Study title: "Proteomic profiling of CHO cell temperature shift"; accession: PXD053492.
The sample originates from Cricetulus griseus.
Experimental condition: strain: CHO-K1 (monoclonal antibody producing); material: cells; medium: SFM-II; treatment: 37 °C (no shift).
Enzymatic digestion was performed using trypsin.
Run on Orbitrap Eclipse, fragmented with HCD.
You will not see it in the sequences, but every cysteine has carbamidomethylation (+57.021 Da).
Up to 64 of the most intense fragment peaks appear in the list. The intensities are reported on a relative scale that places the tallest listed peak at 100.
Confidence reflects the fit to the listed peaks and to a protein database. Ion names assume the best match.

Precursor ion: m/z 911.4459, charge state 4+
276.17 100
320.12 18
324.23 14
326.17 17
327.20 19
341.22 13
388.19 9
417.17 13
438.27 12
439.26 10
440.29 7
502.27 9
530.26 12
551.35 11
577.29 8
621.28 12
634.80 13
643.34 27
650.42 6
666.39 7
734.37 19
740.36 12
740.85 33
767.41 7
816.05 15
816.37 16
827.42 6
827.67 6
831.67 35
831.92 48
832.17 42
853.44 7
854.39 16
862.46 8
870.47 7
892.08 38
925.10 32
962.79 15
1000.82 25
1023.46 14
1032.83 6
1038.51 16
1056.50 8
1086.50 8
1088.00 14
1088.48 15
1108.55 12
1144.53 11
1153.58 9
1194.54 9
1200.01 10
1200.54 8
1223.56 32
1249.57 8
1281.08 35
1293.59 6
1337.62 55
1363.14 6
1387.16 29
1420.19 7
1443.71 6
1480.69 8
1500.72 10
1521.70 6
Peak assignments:
276.17: y2
621.28: y5
734.37: y6
862.46: y7
1153.58: y9
577.29: y9++
634.80: y10++
1480.69: y12
740.85: y12++
1023.46: y16++
1088.00: y17++
1144.53: y18++
1223.56: y20++
816.05: y20+++
1281.08: y21++
854.39: y21+++
1337.62: y22++
892.08: y22+++
1387.16: y23++
925.10: y23+++
1443.71: y24++
962.79: y24+++
1500.72: y25++
1000.82: y25+++
1038.51: y26+++
1108.55: y28+++
831.67: y28++++
320.12: b3
417.17: b4
530.26: b5
643.34: b6
870.47: b8
740.36: b7-NH3
853.44: b8-NH3
502.27: a5
324.23: PLL internal
326.17: DPL internal
327.20: NLV internal
341.22: LLN internal
438.27: PLLN internal
439.26: DPLL internal
440.29: LNLV internal
551.35: PLLNL internal
650.42: PLLNLV internal
831.92: y28++++ M+1
832.17: y28++++ M+2
Suggested sequence: GFDPLLNLVLDGTIEYMRDPDDQYKLTEDTR
Match confidence: 99%
Runners-up: n/a
Modifications: none
Matched intensity: 86%
Bond coverage: 19 of 30
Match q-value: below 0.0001
Measured neutral mass: 3641.754 Da